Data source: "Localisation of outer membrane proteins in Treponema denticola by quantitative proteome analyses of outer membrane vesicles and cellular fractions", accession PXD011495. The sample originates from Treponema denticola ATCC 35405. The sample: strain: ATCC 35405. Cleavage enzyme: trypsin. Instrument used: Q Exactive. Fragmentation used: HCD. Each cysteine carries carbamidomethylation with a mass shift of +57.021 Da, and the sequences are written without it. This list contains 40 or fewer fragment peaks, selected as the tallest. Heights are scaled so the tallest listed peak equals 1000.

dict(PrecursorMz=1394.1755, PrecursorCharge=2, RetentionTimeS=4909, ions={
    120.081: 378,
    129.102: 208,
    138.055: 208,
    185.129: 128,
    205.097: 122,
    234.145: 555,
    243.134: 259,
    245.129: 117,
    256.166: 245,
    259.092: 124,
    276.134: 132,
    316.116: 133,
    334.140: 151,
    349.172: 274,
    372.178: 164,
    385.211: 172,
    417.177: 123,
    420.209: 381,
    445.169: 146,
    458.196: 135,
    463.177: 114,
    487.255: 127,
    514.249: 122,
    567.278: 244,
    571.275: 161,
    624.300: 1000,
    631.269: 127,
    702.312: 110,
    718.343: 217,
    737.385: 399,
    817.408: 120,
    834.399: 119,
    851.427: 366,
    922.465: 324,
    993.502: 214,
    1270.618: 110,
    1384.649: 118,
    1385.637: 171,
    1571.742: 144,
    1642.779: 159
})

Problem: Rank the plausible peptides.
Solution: AALEEGFVTDIASVDEFAANIGFADSK (0.99)

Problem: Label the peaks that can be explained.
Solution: 234.145 (y2 +SK); 349.172 (y3 +D); 420.209 (y4 +A); 567.278 (y5 +F); 624.300 (y6 +G); 737.385 (y7 +I); 851.427 (y8 +N); 922.465 (y9 +A); 993.502 (y10 +A); 1384.649 (y13 +DEF); 256.166 (b3 +AAL); 385.211 (b4 +E); 514.249 (b5 +E); 571.275 (b6 +G); 718.343 (b7 +F); 817.408 (b8 +V); 129.102 (y1-18); 834.399 (y8-17); 185.129 (int. AL); 205.097 (int. GF); 243.134 (int. LE); 259.092 (int. EE); 276.134 (int. GFA); 316.116 (int. EEG); 334.140 (int. EGF); 372.178 (int. LEE); 120.081 (imm F)

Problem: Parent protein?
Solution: Signal peptide peptidase SppA (sppA, Q73QY7), residues 272 to 298.

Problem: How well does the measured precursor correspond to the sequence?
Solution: Expected m/z 1394.1716; deviation +2.8 ppm.

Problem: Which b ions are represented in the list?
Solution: b3, b4, b5, b6, b7 and b8.

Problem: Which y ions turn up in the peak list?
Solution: y2, y3, y4, y5, y6, y7, y8, y9, y10 and y13.